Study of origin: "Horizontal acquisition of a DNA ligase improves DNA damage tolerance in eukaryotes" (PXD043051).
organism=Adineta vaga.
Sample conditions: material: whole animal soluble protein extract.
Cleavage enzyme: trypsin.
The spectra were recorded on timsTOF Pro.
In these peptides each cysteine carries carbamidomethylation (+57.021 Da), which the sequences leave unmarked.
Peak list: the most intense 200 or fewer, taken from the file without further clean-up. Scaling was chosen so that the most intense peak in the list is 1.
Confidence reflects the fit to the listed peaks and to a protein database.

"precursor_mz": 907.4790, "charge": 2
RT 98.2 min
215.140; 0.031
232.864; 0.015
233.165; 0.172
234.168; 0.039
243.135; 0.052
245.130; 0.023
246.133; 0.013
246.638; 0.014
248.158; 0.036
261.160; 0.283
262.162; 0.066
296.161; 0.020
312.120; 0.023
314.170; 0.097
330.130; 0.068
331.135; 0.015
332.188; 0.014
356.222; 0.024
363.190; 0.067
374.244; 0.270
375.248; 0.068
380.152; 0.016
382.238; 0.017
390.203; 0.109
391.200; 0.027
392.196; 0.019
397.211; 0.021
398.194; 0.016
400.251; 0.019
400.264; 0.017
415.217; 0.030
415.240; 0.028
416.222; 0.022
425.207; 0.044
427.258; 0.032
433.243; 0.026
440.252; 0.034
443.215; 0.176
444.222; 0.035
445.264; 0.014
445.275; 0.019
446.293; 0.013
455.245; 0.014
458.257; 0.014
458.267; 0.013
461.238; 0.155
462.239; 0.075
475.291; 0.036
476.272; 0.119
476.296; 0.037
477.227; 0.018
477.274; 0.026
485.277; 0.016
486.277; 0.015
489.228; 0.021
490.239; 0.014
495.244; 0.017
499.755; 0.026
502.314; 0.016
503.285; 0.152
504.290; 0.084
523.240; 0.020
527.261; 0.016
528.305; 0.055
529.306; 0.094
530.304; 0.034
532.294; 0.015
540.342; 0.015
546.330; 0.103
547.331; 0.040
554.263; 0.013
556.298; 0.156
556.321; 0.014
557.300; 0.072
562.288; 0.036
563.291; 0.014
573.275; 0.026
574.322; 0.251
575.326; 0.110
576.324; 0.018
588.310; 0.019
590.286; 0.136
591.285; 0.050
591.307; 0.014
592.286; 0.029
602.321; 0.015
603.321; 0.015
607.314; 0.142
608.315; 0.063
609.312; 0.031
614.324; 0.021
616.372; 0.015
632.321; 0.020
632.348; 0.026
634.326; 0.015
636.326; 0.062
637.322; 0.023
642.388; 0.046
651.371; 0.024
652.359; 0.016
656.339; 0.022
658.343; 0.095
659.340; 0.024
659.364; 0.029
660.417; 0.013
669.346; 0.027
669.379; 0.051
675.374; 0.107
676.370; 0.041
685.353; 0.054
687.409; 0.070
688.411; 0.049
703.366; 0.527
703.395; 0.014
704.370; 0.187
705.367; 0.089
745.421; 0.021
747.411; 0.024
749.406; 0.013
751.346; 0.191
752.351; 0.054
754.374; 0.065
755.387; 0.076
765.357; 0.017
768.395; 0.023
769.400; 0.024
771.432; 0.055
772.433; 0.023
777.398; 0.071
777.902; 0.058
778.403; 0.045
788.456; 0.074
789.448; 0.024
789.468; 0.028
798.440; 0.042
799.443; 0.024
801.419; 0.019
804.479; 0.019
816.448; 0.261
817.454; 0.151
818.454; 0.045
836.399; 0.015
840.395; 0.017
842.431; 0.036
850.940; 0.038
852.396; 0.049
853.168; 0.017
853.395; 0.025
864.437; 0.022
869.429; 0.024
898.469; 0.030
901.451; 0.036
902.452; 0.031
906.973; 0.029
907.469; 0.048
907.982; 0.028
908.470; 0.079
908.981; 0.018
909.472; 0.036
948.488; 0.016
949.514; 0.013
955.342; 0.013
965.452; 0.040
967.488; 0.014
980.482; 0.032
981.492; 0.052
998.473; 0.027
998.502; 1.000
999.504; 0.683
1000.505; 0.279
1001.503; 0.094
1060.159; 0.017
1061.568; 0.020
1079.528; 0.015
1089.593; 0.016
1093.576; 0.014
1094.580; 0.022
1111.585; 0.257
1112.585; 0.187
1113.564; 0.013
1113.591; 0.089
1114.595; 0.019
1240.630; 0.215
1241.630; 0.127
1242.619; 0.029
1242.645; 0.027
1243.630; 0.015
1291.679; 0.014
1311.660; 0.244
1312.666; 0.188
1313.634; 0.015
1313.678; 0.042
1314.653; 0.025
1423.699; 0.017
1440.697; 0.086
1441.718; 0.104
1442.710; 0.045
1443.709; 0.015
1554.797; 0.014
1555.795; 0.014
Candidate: LFLEAELPFFMLDTK [very high]
Modifications: none
Elemental formula: C88H132N16O23S
Calculated monoisotopic mass: 1812.9372 Da
Precursor mass error: +3.4 ppm
Intensity explained: 75%
Cleavages seen: 13 of 14
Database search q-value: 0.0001
Observed mass: 1812.943 Da
Residues the ladder does not order: T14-K15
Annotation: 248.158 -> y2, 363.190 -> y3, 476.272 -> y4, 607.314 -> y5, 754.374 -> y6, 901.451 -> y7, 998.502 -> y8, 499.755 -> y8(2+), 1111.585 -> y9, 556.298 -> y9(2+), 1240.630 -> y10, 1311.660 -> y11, 656.339 -> y11(2+), 1440.697 -> y12, 777.398 -> y13(2+), 850.940 -> y14(2+), 261.160 -> b2, 374.244 -> b3, 503.285 -> b4, 574.322 -> b5, 703.366 -> b6, 816.448 -> b7, 458.257 -> y4-H2O, 590.286 -> y5-NH3, 980.482 -> y8-H2O, 981.492 -> y8-NH3, 1093.576 -> y9-H2O, 1094.580 -> y9-NH3, 1423.699 -> y12-NH3, 768.395 -> y13-H2O(2+), 842.431 -> y14-NH3(2+), 485.277 -> b4-H2O, 556.321 -> b5-H2O, 685.353 -> b6-H2O, 798.440 -> b7-H2O, 233.165 -> a2, 475.291 -> a4, 546.330 -> a5, 675.374 -> a6, 788.456 -> a7, 898.469 -> precursor-H2O(2+), 215.140 -> int. LE-CO, 243.135 -> int. LE, 245.130 -> int. PF, 296.161 -> int. LEA-H2O, 312.120 -> int. EAE-H2O, 314.170 -> int. LEA, 330.130 -> int. EAE, 390.203 -> int. FLE, 392.196 -> int. PFF, 443.215 -> int. LEAE, 461.238 -> int. FLEA, 523.240 -> int. PFFM, 636.326 -> int. PFFML, 751.346 -> int. PFFMLD, 234.168 -> a2 iso1, 262.162 -> b2 iso1, 331.135 -> int. EAE iso1, 375.248 -> b3 iso1, 444.222 -> int. LEAE iso1, 462.239 -> int. FLEA iso1, 477.274 -> y4 iso1, 504.290 -> b4 iso1, 547.331 -> a5 iso1, 575.326 -> b5 iso1, 576.324 -> b5 iso2, 591.285 -> y5-NH3 iso1, 592.286 -> y5-NH3 iso2, 608.315 -> y5 iso1, 704.370 -> b6 iso1, 752.351 -> int. PFFMLD iso1, 777.902 -> y13(2+) iso1, 778.403 -> y13(2+) iso2, 799.443 -> b7-H2O iso1, 817.454 -> b7 iso1, 818.454 -> b7 iso2, 902.452 -> y7 iso1, 999.504 -> y8 iso1, 1000.505 -> y8 iso2, 1001.503 -> y8 iso3, 1112.585 -> y9 iso1, 1113.591 -> y9 iso2, 1114.595 -> y9 iso3, 1241.630 -> y10 iso1, 1312.666 -> y11 iso1, 1313.678 -> y11 iso2